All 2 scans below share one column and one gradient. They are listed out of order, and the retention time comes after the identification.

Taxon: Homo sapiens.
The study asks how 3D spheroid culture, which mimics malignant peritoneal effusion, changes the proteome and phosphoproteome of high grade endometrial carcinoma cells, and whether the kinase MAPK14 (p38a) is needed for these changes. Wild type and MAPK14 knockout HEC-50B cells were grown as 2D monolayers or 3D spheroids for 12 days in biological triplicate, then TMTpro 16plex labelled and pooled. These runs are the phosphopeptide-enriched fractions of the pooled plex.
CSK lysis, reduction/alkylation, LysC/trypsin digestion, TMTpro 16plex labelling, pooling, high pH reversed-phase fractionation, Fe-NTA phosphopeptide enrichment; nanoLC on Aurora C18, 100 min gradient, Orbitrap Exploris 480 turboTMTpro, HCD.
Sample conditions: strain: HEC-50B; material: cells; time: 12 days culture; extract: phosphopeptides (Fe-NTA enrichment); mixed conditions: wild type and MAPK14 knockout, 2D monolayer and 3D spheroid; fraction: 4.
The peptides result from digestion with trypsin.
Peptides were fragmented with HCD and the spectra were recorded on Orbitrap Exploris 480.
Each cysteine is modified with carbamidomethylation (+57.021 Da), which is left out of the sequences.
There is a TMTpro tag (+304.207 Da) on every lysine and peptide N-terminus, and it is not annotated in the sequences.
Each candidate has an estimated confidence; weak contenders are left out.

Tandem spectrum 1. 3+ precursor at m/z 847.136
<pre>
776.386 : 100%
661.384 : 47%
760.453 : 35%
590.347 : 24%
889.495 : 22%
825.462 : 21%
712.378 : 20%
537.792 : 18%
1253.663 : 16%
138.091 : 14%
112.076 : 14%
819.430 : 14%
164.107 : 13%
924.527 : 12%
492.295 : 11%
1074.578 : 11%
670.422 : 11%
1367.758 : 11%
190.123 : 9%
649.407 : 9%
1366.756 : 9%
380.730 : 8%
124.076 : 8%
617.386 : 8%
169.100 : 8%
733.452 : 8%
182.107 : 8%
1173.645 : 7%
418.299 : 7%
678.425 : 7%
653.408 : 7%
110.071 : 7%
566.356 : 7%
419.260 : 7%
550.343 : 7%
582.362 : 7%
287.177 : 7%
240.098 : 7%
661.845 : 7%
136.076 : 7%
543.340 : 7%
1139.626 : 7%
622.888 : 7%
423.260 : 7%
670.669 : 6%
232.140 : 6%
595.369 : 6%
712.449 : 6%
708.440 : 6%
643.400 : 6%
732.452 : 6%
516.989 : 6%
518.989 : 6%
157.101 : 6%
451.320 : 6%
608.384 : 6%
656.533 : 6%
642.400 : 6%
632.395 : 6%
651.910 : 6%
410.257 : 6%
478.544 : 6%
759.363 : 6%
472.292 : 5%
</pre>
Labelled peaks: immonium Y = 136.076, y2 = 232.140, b1 = 418.299, y4 = 492.295, b3 = 590.347, b4 = 661.384, y6 = 712.378, b5 = 760.453, y7 = 825.462, b6 = 889.495, y8 = 924.527, b8 = 1074.578, y10 = 1139.626, b9 = 1173.645, y11 = 1253.663, y12 = 1366.756, y12+i = 1367.758
Ranked matches:
1. LGDAVEQGVINNTVLGYFIGR (0.99)
Recorded at 89.5 min

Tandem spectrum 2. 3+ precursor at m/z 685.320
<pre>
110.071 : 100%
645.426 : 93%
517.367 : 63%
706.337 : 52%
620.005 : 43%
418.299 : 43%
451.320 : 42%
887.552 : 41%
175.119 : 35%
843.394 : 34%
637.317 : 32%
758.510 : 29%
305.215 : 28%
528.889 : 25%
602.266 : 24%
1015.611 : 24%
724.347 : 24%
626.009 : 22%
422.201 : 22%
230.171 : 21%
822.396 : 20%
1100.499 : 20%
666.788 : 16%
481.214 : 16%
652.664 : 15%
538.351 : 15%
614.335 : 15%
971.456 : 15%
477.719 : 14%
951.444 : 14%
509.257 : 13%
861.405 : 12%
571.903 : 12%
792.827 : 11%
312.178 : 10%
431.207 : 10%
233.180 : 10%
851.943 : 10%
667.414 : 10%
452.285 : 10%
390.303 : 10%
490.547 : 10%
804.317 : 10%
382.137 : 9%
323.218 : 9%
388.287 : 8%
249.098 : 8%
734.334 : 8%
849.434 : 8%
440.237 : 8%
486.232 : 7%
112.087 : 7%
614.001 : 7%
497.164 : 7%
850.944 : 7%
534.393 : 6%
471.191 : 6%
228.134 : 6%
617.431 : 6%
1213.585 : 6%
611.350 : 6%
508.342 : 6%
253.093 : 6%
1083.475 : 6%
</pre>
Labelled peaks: immonium H = 110.071, immonium R-NH3 = 112.087, y1 = 175.119, int VQ = 228.134, intact tag = 305.215, y2 = 312.178, a1 = 390.303, b1 = 418.299, y3 = 440.237, y8-H3PO4²⁺ = 471.191, y4-H3PO4 = 509.257, b2 = 517.367, b8-H3PO4²⁺ = 611.350, a3 = 617.431, y6-H3PO4 = 637.317, b3 = 645.426, prec-H3PO4³⁺ = 652.664, b4 = 758.510, y7-H3PO4 = 804.317, b5 = 887.552, b6 = 1015.611
Ranked matches:
1. IVQIEQHS[Phospho]GAS[Phospho]QHR (0.99)
Recorded at 40.0 min